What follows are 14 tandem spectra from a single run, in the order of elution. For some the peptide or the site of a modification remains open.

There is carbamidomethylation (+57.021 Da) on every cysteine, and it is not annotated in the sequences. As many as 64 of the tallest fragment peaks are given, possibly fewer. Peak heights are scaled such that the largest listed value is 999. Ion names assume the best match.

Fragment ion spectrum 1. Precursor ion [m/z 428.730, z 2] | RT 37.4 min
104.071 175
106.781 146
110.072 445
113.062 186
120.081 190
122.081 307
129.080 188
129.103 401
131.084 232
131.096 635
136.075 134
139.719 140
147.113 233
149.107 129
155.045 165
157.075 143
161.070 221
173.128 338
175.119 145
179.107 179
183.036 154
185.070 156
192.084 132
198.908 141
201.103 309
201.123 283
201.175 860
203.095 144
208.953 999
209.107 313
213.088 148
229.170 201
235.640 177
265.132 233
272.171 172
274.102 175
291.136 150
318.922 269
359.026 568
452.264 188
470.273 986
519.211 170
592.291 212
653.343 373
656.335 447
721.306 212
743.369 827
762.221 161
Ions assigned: 173.128 -> a2, 175.119 -> y1, 201.123 -> b2, 235.640 -> y4++, 272.171 -> y2, 274.102 -> int SGE, 452.264 -> y4-H2O, 470.273 -> y4, 656.335 -> y6, 743.369 -> y7
Top candidate: ISGEPTPR, probability 75%

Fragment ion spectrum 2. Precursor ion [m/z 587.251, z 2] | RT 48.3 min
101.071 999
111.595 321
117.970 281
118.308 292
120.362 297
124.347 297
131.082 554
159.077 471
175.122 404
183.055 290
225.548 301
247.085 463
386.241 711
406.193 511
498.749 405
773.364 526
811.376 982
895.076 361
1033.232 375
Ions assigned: none made
Top candidate: unassigned

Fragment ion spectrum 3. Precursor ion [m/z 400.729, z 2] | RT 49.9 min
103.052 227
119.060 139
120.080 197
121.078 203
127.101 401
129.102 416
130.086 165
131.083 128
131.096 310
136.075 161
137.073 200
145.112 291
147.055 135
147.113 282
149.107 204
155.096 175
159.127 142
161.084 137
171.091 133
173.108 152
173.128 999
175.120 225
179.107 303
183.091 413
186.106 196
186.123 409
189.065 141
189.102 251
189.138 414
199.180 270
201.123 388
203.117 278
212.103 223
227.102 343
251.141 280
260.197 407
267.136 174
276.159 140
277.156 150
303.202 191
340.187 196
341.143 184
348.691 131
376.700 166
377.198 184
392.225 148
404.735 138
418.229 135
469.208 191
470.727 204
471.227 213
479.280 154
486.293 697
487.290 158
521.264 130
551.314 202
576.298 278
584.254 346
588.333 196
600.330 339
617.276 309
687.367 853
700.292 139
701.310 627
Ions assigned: 129.102 -> y1-H2O, 130.086 -> y1-NH3, 147.113 -> y1, 173.128 -> a2, 201.123 -> b2, 260.197 -> y2, 340.187 -> int PEL, 341.143 -> int NPE, 486.293 -> y4, 600.330 -> y5, 687.367 -> y6
Top candidate: LSNPELK, probability 80%

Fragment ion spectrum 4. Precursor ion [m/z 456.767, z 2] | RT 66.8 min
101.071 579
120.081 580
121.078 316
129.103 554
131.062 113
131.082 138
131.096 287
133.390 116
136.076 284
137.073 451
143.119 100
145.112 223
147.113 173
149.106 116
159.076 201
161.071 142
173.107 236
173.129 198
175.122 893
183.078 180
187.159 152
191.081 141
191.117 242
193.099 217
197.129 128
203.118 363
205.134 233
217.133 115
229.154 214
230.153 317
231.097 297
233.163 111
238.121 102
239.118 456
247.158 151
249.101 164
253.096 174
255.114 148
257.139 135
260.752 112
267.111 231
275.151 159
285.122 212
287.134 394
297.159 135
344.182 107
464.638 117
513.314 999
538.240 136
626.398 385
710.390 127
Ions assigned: 101.071 -> imm. Q, 131.082 -> a2, 159.076 -> b2, 175.122 -> y1, 287.134 -> b3, 513.314 -> y4, 626.398 -> y5
Top candidate: TGQLPLQR, probability 50%

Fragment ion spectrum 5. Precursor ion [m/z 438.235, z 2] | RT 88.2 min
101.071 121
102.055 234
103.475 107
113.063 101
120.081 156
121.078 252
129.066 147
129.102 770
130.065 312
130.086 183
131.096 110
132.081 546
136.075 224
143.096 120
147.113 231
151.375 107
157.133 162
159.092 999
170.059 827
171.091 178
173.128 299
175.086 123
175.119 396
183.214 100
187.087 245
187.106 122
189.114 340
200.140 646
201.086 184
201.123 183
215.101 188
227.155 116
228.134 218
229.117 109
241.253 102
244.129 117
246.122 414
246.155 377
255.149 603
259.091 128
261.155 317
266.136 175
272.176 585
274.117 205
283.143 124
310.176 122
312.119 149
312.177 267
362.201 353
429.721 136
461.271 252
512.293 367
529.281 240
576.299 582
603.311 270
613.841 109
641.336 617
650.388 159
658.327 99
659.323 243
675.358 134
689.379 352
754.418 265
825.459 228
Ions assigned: 129.102 -> y1-H2O, 130.086 -> y1-NH3, 147.113 -> y1, 159.092 -> imm. W, 244.129 -> y2-NH3, 261.155 -> y2, 272.176 -> a2, 362.201 -> y3, 429.721 -> prec-NH3++, 461.271 -> y4, 576.299 -> y5, 689.379 -> y6
Top candidate: WLDVTNK, probability 99%
Mods: none
Calculated mass: 874.4549 Da
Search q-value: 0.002
From protein: NADP-dependent glyceraldehyde-3-phosphate dehydrogenase (LOC112284313, A9SS48)
Looks chimeric with: AGVEEAIETVHR (3+), giving 129.066 -> b2, 175.119 -> y1, 228.134 -> b3, 312.177 -> y2, 512.293 -> y4, 641.336 -> y5, 754.418 -> y6, 825.459 -> y7

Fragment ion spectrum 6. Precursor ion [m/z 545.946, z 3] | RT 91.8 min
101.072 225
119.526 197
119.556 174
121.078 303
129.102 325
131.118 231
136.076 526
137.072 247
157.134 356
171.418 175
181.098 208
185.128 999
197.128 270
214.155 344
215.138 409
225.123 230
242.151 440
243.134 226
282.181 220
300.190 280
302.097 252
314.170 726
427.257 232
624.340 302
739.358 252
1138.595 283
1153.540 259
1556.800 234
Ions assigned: 101.072 -> imm. Q, 129.102 -> y1-H2O, 136.076 -> imm. Y, 214.155 -> a2, 225.123 -> b2-NH3, 242.151 -> b2, 302.097 -> int DDA, 624.340 -> y5, 739.358 -> y6, 1153.540 -> y10
Top candidate: LQQIIDDADDYKAK, probability 90%
Mods: none
Calculated mass: 1634.8152 Da
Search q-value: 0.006
From protein: Uncharacterized protein (LOC112288613, A0A2K1JUT6)

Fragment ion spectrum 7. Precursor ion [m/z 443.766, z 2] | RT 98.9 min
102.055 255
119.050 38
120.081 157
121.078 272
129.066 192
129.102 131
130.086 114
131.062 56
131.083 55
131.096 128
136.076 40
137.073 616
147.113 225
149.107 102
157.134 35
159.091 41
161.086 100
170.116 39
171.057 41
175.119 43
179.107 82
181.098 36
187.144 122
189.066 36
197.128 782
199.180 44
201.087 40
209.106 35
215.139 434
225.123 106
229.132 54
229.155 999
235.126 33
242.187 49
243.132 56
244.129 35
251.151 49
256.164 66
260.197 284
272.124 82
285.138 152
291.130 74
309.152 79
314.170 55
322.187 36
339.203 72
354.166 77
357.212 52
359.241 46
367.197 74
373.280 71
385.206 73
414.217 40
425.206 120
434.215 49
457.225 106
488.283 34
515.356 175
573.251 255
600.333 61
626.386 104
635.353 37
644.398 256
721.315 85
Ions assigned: 102.055 -> a1, 129.102 -> y1-H2O, 130.086 -> y1-NH3, 147.113 -> y1, 215.139 -> a2, 225.123 -> b2-H2O, 242.187 -> y2-H2O, 243.132 -> b2, 256.164 -> int AAI, 260.197 -> y2, 272.124 -> int EAA, 314.170 -> int IEA, 354.166 -> b3-H2O, 373.280 -> y3, 385.206 -> int IEAA, 425.206 -> b4-H2O, 515.356 -> y5, 626.386 -> y6-H2O, 644.398 -> y6
Top candidate: EIEAAILK, probability 85%
Mods: none
Calculated mass: 885.5171 Da
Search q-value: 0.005

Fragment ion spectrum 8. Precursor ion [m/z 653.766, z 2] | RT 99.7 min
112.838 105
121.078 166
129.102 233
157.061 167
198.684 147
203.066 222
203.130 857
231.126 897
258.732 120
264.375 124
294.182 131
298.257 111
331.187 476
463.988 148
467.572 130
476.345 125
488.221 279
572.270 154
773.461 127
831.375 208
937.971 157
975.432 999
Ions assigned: 129.102 -> y1-H2O, 203.066 -> b2, 294.182 -> y2, 572.270 -> y4, 831.375 -> y6
Top candidate: SDDGTCVYDFK, probability 90%
Mods: only the fixed ones
Calculated mass: 1305.5183 Da
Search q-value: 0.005
From protein: Ribulose bisphosphate carboxylase/oxygenase activase, chloroplastic (LOC112290569, A9RES5)

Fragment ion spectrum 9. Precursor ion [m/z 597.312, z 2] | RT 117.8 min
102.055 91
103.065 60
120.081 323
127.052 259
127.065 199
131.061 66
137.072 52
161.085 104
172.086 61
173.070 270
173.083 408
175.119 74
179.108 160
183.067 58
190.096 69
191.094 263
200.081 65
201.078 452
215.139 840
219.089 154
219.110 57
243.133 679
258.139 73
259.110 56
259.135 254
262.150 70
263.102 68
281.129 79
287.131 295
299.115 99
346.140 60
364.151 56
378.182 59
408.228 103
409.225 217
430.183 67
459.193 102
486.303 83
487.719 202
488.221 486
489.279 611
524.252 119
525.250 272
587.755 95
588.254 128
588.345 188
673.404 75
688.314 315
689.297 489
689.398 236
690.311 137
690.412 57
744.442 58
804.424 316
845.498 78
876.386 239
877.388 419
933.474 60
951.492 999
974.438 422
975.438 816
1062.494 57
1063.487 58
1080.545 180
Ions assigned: none made
Top candidate: no confident match

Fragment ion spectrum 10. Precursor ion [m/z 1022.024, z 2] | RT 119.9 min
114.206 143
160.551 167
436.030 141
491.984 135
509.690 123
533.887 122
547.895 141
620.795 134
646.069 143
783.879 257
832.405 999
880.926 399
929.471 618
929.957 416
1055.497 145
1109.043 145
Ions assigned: none made
Top candidate: not identified

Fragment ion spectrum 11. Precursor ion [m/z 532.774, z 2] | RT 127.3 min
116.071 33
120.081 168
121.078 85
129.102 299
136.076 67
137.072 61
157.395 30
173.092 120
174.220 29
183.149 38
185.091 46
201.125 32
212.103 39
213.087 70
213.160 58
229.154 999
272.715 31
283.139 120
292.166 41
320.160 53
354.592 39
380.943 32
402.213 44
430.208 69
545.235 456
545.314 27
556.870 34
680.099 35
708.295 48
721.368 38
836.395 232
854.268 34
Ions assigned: 116.071 -> y1, 120.081 -> imm. F, 201.125 -> int LS, 229.154 -> y2, 836.395 -> b8
Top candidate: TFLSGGWSIP, probability 25%

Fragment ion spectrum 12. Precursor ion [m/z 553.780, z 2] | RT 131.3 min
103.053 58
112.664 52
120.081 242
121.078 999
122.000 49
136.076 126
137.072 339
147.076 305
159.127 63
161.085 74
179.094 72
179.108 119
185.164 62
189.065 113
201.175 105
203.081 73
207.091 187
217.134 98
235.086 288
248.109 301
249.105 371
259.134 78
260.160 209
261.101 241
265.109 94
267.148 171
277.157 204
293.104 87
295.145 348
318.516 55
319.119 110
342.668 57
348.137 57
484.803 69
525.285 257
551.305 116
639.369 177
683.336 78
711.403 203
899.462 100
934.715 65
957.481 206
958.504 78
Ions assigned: none made
Top candidate: unidentified

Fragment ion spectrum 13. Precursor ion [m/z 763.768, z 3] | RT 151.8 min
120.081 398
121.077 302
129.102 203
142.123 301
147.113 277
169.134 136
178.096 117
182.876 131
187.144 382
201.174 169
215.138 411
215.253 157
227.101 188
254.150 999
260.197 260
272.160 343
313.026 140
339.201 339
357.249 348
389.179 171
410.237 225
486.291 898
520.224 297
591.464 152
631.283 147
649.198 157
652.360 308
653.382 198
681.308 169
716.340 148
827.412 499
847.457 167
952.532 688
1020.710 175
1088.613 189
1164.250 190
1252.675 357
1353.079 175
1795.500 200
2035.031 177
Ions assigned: none made
Top candidate: not identified

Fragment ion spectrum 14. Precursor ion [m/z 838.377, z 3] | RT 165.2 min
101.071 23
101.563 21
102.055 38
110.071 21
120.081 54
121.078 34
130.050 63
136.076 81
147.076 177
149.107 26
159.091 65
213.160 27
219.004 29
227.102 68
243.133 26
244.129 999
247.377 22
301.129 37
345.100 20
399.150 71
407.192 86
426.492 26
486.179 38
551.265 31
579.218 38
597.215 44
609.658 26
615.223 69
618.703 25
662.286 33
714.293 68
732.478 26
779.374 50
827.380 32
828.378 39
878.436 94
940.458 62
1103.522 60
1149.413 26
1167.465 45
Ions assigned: none made
Top candidate: not identified

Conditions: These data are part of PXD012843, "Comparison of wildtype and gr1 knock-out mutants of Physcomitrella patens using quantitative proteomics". The biological material was derived from Physcomitrium patens. Conditions of this sample: material: protonema; treatment: low light; mixed genotypes: wild type background (plastid roGFP2 sensor line) and gr1 knockout. Digestion was done with trypsin. Fragment spectra were generated by HCD and measured on Q Exactive.